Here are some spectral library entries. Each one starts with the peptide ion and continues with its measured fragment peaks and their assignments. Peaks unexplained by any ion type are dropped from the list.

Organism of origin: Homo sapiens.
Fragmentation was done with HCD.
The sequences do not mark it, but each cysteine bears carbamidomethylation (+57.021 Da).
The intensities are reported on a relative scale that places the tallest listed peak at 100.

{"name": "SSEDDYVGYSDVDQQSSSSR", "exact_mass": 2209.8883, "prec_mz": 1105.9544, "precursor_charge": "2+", "m_z": [157.061, 175.119, 217.081, 251.103, 262.151, 279.098, 286.103, 342.092, 349.183, 360.101, 366.131, 394.121, 419.139, 436.215, 447.136, 493.192, 516.158, 523.246, 534.166, 651.309, 679.219, 697.233, 778.286, 779.368, 796.293, 853.320, 894.391, 993.458, 1016.377, 1096.951, 1108.485, 1178.496, 1195.518, 1358.575, 1397.591, 1415.602, 1514.670, 1677.724], "I": [2.36, 6.87, 1.97, 2.72, 2.16, 2.64, 6.15, 2.11, 7.12, 2.97, 2.39, 2.77, 7.57, 7.66, 4.55, 2.04, 12.15, 14.56, 10.14, 9.74, 12.23, 16.16, 5.48, 22.90, 9.01, 2.45, 20.31, 12.88, 1.88, 2.51, 12.92, 15.50, 50.29, 21.18, 2.31, 100.00, 31.86, 4.89], "annotation": ["b2-18", "y1", "int. SE", "int. YS", "y2", "int. DY", "b3-18", "int. EDD-18", "y3", "int. EDD", "int. YSD", "int. DDY", "b4", "y4", "int. SEDD", "int. DDYV", "b5-18", "y5", "b5", "y6", "b6-18", "b6", "b7-18", "y7", "b7", "b8", "y8", "y9", "b9", "precursor-18^2", "y10", "y11-17", "y11", "y12", "y13-18", "y13", "y14", "y15"]}
Match probability: 0.99

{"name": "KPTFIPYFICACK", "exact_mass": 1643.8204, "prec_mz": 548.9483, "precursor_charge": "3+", "m_z": [120.081, 129.102, 130.086, 133.043, 136.076, 147.113, 226.154, 232.075, 233.129, 233.164, 261.125, 261.158, 307.142, 326.150, 346.174, 378.181, 392.105, 474.271, 538.211, 587.354, 651.294, 798.370, 847.471, 961.421, 994.547], "I": [90.09, 8.94, 4.81, 6.99, 18.58, 7.31, 5.58, 3.78, 6.37, 26.12, 4.24, 7.25, 31.64, 4.09, 7.68, 24.60, 7.77, 16.83, 75.98, 100.00, 55.96, 47.41, 49.98, 8.37, 17.50], "annotation": ["imm(F)", "y1-18", "y1-17", "imm(C(cam))", "imm(Y)", "y1", "b2", "int. CA", "int. PY-28", "int. FI-28", "int. PY", "int. FI", "y2", "y5^2", "int. PTF", "y3", "int. CAC", "b4", "y4", "b5", "y5", "y6", "b7", "y7", "b8"]}
Match probability: 0.99

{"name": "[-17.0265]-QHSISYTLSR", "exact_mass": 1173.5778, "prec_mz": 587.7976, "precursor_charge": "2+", "m_z": [110.072, 136.076, 173.129, 175.120, 197.129, 201.125, 215.139, 221.104, 225.097, 249.099, 262.151, 308.136, 318.120, 336.131, 375.236, 421.221, 431.204, 449.215, 476.285, 518.237, 536.249, 578.791, 639.347, 708.371, 726.380, 782.342, 839.464, 926.496], "I": [8.25, 8.16, 1.63, 7.23, 1.46, 1.82, 2.86, 23.21, 1.35, 54.69, 2.73, 3.75, 16.99, 54.98, 9.33, 16.74, 12.67, 9.38, 14.55, 10.08, 7.01, 30.57, 28.88, 3.81, 100.00, 2.89, 22.47, 52.98], "annotation": ["imm(H)", "imm(Y)", "int. SI-28", "y1", "int. TL-18", "int. SI", "int. TL", "a2", "int. HS", "b2", "y2", "a3", "b3-18", "b3", "y3", "a4", "b4-18", "b4", "y4", "b5-18", "b5", "precursor-18^2", "y5", "y6-18", "y6", "b7-18", "y7", "y8"]}
Match probability: 0.99

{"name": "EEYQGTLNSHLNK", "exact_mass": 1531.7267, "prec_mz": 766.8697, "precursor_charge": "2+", "m_z": [110.072, 129.102, 130.086, 136.076, 147.113, 231.097, 241.082, 244.129, 259.092, 261.156, 292.129, 374.239, 404.144, 511.297, 547.790, 598.330, 712.367, 758.361, 825.460, 926.497, 966.505, 983.529, 1094.568, 1111.577, 1274.644], "I": [16.66, 34.40, 11.67, 100.00, 15.59, 24.11, 18.51, 4.97, 54.36, 24.59, 35.33, 18.57, 17.09, 14.53, 4.99, 13.44, 19.94, 22.12, 14.10, 14.29, 15.52, 75.91, 26.08, 12.58, 12.18], "annotation": ["imm(H)", "y1-18", "y1-17", "imm(Y)", "y1", "a2", "b2-18", "y2-17", "b2", "y2", "int. YQ", "y3", "b3-18", "y4", "y10-17^2", "y5", "y6", "precursor-17^2", "y7", "y8", "y9-17", "y9", "y10-17", "y10", "y11"]}
Match probability: 0.99

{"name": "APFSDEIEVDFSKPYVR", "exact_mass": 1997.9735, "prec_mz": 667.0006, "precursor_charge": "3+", "m_z": [141.102, 169.097, 175.119, 203.067, 207.113, 215.139, 216.135, 217.134, 235.108, 243.134, 245.077, 245.128, 316.166, 332.109, 332.160, 350.133, 358.162, 445.193, 447.188, 448.754, 479.179, 506.268, 517.278, 534.304, 555.802, 576.232, 611.321, 620.325, 643.319, 661.326, 662.404, 676.868, 689.313, 732.378, 741.384, 741.885, 749.431, 760.346, 798.899, 799.407, 842.414, 889.393, 896.500, 906.941, 907.439, 915.949, 1011.525, 1110.592, 1222.622, 1239.638, 1352.715], "I": [36.01, 31.98, 20.50, 7.86, 7.26, 13.75, 8.67, 39.33, 7.78, 10.72, 10.80, 19.65, 6.72, 23.16, 5.80, 3.56, 3.66, 10.16, 10.85, 14.45, 10.71, 6.46, 6.52, 100.00, 10.54, 10.97, 6.40, 15.75, 50.59, 6.95, 17.91, 15.71, 3.78, 7.64, 10.53, 11.16, 32.50, 6.95, 13.76, 16.48, 64.21, 6.68, 30.69, 3.82, 7.42, 52.88, 50.68, 27.93, 8.05, 36.28, 8.10], "annotation": ["a2", "b2", "y1", "int. SD", "int. FS-28", "int. EI-28", "int. SK", "int. PF-28", "int. FS", "int. EI", "int. DE", "int. PF", "b3", "int. SDE", "int. PFS", "int. FSD", "int. DEI", "int. SDEI", "int. PFSD", "y7^2", "int. FSDE", "y8^2", "y4-17", "y4", "y9^2", "int. PFSDE", "y10-18^2", "y10^2", "y16^3", "precursor-17^3", "y5", "y11^2", "int. PFSDEI", "y12-18^2", "y12^2", "y12^2 13C", "y6", "b7", "y13^2", "y13^2 13C", "y14^2", "b8", "y7", "y15-18^2", "y15-17^2", "y15^2", "y8", "y9", "y10-17", "y10", "y11"]}
Match probability: 0.99